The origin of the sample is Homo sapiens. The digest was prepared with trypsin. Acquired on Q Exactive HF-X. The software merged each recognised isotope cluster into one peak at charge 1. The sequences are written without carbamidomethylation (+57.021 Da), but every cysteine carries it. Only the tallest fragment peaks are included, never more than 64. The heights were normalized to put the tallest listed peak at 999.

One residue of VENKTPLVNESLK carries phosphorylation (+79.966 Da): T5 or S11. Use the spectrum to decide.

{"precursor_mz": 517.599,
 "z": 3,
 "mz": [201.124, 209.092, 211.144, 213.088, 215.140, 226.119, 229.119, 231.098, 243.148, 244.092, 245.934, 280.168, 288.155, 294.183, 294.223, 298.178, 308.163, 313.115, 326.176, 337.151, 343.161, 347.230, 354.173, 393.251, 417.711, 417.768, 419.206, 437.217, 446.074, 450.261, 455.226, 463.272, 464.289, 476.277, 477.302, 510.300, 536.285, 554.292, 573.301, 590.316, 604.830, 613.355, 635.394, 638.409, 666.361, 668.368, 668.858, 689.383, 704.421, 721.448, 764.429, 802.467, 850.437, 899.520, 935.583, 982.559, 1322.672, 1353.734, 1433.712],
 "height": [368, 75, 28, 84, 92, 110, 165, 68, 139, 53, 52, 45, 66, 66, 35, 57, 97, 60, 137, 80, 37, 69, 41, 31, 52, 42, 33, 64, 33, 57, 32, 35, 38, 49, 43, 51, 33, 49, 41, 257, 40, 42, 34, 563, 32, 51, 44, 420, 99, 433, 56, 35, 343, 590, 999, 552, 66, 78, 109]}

Agreement with y5 at 590.316, y6 at 689.383 and y8 at 899.520 is found for T5 but not for S11. It is on T5, making the peptide VENKT[+79.9663]PLVNESLK.

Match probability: 99%
Labelled peaks: [(899.520, "y8"), (982.559, "y9-H3PO4"), (689.383, "y6"), (201.124, "a2"), (590.316, "y5"), (229.119, "b2"), (243.148, "internal NK"), (326.176, "b6-H3PO4++"), (1433.712, "y12-H2O"), (1353.734, "y12-H3PO4"), (347.230, "y3"), (1322.672, "y11"), (450.261, "y8++"), (764.429, "b7-H3PO4"), (244.092, "internal EN"), (476.277, "y4"), (554.292, "b5-H3PO4"), (343.161, "b3"), (802.467, "y7"), (211.144, "internal PL")]